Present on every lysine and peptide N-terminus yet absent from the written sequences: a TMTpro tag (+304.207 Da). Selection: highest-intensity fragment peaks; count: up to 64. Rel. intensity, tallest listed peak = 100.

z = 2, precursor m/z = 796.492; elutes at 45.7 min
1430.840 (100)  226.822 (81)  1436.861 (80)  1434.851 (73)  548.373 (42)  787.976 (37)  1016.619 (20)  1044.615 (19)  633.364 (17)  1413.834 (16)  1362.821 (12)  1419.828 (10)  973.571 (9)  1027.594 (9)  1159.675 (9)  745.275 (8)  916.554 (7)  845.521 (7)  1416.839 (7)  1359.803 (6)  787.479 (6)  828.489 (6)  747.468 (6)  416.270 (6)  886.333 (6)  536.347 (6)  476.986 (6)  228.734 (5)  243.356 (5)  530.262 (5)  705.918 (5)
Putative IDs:
1) GRDLVAGAPK (0.99)
Mods: only the fixed ones
Formula: C58[13C]14H124N16[15N]4O19
Calculated monoisotopic mass: 1590.9703 Da
Share of listed intensity explained: 29%
Cleavages seen: 5 of 9
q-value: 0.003
Protein: Cell shape-determining protein MreB (mreB, Q6MR84)
Observed mass: 1590.969 Da
Fragment matches:
- 548.373: y2
- 747.468: y5
- 633.364: b3
- 845.521: b5
- 916.554: b6
- 973.571: b7
- 1044.615: b8
- 828.489: b5-17
- 1027.594: b8-17
- 1016.619: a8
- 787.479: prec-18^2
- 787.976: prec-17^2

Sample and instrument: Origin (species): Bdellovibrio bacteriovorus HD100. Sample details: strain: HD100 and K-12 MG1655; material: cell pellet; genotype: wild type; medium: Ca/HEPES buffer. The peptides result from digestion with trypsin. Instrument of acquisition: Orbitrap Fusion Lumos.